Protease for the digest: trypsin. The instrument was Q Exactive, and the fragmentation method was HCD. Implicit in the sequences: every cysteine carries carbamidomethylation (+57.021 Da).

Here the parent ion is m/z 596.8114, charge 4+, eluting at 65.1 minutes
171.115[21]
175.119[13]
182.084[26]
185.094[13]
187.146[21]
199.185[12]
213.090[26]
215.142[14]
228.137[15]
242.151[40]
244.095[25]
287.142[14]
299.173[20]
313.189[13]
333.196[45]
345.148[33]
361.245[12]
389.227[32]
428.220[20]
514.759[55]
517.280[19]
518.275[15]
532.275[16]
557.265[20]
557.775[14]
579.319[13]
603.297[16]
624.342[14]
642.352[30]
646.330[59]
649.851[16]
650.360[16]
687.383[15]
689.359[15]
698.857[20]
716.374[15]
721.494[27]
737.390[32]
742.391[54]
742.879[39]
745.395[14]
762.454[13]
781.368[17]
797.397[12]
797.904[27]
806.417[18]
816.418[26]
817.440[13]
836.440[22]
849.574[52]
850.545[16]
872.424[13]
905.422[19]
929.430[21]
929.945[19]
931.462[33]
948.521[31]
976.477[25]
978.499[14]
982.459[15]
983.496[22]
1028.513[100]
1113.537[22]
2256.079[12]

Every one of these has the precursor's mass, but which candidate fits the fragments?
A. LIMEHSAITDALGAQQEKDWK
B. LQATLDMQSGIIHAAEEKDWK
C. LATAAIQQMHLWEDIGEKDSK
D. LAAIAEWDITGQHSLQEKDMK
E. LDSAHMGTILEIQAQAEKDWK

B

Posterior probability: 99%
Labelled peaks:
  242.151 b(2)
  313.189 b(3)
  333.196 y(2)
  557.265 y(9)(2+)
  624.342 b(6)-H2O
  642.352 b(6)
  646.330 b(18)(3+)
  698.857 y(12)(2+)
  742.391 y(13)(2+)
  797.397 y(14)-H2O(2+)
  797.904 y(14)-NH3(2+)
  806.417 y(14)(2+)
  905.422 y(7)
  929.430 y(16)(2+)
  976.477 y(8)
  1113.537 y(9)